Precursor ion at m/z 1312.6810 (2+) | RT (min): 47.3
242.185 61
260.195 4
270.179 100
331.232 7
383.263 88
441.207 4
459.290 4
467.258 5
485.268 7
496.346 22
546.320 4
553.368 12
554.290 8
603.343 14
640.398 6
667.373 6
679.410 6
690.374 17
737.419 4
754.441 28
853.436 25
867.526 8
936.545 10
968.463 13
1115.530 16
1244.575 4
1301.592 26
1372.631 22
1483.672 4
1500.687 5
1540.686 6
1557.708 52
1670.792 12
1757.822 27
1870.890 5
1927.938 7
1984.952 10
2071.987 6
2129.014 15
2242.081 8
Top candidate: (cam)-VLILGSGGLSIGQAGEFDYSGSQAIK [0.75] / something unlisted [0.25]
Assignments: 242.185 = a2, 260.195 = y2, 270.179 = b2, 331.232 = y3, 383.263 = b3, 459.290 = y4, 496.346 = b4, 546.320 = y5, 553.368 = b5, 603.343 = y6, 640.398 = b6, 679.410 = b7-H2O, 690.374 = y7, 754.441 = b8, 853.436 = y8, 867.526 = b9, 936.545 = b10-H2O, 968.463 = y9, 1115.530 = y10, 1244.575 = y11, 1301.592 = y12, 1372.631 = y13, 1483.672 = y14-NH3, 1500.687 = y14, 1540.686 = y15-NH3, 1557.708 = y15, 1670.792 = y16, 1757.822 = y17, 1927.938 = y19, 1984.952 = y20, 2071.987 = y21, 2129.014 = y22, 2242.081 = y23

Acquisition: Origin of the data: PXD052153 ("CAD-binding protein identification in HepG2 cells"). Species sampled: Homo sapiens. The sample: strain: HepG2; material: cell lysate; genotype: stable expression of FLAG-tagged CAD; treatment: pull-down with bait FLAG-CAD; extract: anti-FLAG M2 affinity purification, on-bead tryptic digest. The proteins were cleaved with trypsin. The mass spectrometer used was Q Exactive, with HCD as the fragmentation method.